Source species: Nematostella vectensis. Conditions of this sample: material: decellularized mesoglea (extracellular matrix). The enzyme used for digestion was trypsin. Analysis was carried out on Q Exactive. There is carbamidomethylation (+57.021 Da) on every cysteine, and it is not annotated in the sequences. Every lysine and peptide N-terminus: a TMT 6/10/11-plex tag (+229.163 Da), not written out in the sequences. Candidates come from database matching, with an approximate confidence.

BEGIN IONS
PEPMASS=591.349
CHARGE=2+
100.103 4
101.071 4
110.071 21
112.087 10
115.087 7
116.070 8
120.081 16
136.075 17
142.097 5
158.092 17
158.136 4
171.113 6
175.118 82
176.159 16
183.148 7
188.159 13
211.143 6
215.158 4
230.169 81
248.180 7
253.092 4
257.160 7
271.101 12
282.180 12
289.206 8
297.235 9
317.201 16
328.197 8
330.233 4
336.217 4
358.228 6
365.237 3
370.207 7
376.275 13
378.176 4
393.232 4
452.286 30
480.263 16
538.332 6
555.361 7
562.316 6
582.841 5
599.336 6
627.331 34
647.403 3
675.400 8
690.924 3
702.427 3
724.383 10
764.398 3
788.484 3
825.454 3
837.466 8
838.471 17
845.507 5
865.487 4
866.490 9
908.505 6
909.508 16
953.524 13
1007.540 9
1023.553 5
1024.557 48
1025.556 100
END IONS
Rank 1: SYFPIAVR (prob. 0.99)
Modified residues: only the fixed ones | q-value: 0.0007 | Observed mass: 1180.683 Da | Residues whose order the peaks leave open: none
Matched peaks: immonium R-NH3 at 112.087, immonium F at 120.081, immonium Y at 136.075, y1-NH3 at 158.092, y1 at 175.118, intact tag at 230.169, y2-NH3 at 257.160, internal PIA at 282.180, a1 at 289.206, b1 at 317.201, y3-NH3 at 328.197, b2 at 480.263, y5-NH3 at 538.332, y5 at 555.361, a3 at 599.336, b3 at 627.331, y6 at 702.427, b4 at 724.383, b5 at 837.466, y7 at 865.487, b6 at 908.505